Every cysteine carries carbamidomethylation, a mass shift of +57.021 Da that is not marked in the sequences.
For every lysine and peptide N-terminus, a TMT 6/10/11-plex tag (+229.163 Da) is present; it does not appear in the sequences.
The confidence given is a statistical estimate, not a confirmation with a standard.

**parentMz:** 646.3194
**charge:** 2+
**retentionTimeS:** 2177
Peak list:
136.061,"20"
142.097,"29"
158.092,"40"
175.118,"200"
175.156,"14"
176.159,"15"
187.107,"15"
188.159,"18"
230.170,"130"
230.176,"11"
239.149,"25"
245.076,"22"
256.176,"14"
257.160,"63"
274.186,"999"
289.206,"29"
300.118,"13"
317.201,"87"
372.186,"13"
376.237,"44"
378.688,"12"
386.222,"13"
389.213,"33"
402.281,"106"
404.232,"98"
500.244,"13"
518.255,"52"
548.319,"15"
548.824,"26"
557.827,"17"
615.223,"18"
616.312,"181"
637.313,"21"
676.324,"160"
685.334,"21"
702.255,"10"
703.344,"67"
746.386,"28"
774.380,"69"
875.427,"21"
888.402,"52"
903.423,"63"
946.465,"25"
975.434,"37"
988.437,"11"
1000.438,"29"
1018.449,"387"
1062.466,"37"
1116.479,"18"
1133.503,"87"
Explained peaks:
| m/z | ion |
|---|---|
| 175.12 | y1+ |
| 274.19 | y2+ |
| 389.21 | y3+ |
| 518.26 | y4+ |
| 676.32 | y6+ |
| 888.40 | y8+ |
| 975.43 | y9+ |
| 317.20 | b1+ |
| 404.23 | b2+ |
| 616.31 | b4+ |
| 703.34 | b5+ |
| 774.38 | b6+ |
| 903.42 | b7+ |
| 1018.45 | b8+ |
| 158.09 | y1-NH3+ |
| 256.18 | y2-H2O+ |
| 257.16 | y2-NH3+ |
| 372.19 | y3-NH3+ |
| 500.24 | y4-H2O+ |
| 386.22 | b2-H2O+ |
| 685.33 | b5-H2O+ |
| 1000.44 | b8-H2O+ |
| 289.21 | a1+ |
| 376.24 | a2+ |
| 746.39 | a6+ |
| 875.43 | a7+ |
| 637.31 | prec-H2O++ |
| 245.08 | int(ED) |
| 300.12 | int(SPD) |
| 615.22 | int(PDSAED) |
| 230.17 | tag ion |
Suggested sequence: SSPDSAEDVR - confident
PTMs: only the fixed ones | Elemental formula: C49[13C]4H87N14[15N]O22 | Error: -0.9 ppm | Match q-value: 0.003 | Neutral mass: 1290.624 Da | Peptide ends: one end was not made by the enzyme

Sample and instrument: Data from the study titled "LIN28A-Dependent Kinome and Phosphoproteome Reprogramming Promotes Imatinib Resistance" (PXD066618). Source organism: Homo sapiens. Experimental condition: material: cells; medium: IMDM with GlutaMAX and 10% fetal bovine serum; extract: pSer/pThr phosphopeptides (Ti4+-IMAC). The proteins underwent trypsin digestion. How were the spectra acquired? On Q Exactive Plus, using HCD.